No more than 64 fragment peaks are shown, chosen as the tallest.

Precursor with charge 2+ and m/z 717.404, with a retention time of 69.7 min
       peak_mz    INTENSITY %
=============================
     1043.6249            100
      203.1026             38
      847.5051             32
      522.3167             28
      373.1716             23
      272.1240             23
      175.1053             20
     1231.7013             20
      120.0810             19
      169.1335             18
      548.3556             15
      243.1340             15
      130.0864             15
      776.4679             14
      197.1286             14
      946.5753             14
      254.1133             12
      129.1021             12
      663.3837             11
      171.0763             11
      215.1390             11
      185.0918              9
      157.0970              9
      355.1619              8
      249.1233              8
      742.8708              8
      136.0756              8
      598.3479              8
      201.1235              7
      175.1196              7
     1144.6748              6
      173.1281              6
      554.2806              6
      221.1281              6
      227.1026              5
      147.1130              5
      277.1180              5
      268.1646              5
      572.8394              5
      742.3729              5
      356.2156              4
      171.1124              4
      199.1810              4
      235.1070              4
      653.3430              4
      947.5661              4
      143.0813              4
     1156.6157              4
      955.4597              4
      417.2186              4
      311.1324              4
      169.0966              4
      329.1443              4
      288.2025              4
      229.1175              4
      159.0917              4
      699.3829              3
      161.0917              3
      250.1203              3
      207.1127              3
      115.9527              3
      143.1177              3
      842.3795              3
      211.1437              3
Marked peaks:
ion	m/z
y9	1043.6249
b2	203.1026
y7	847.5051
y9^2	522.3167
b4-18	373.1716
b3-18	272.1240
a2	175.1053
y11	1231.7013
imm. F	120.0810
int. PV-28	169.1335
y4	548.3556
y6	776.4679
int. PV	197.1286
y8	946.5753
y5	663.3837
b2-18	185.0918
int. LD-28	201.1235
y1	175.1196
y10	1144.6748
int. PVA	268.1646
y10^2	572.8394
int. VA	171.1124
y2	288.2025
int. LD	229.1175
int. VA-28	143.1177
Suggested sequence: TTSTPVALDFLIR (99%)
Formula: C65H108N16O20
Theoretical neutral mass: 1432.7926 Da
Share of listed intensity explained: 65%
Bond coverage: 10 of 12
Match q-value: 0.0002
Measured neutral mass: 1432.793 Da
Residues the ladder does not order: F10-L11

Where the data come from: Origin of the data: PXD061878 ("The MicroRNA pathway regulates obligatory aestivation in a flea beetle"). Taxonomy: Psylliodes chrysocephalus. The sample: material: whole body, adult females (pool of 4). enzyme=trypsin. For these measurements the instrument was Q Exactive and fragmentation was done by HCD.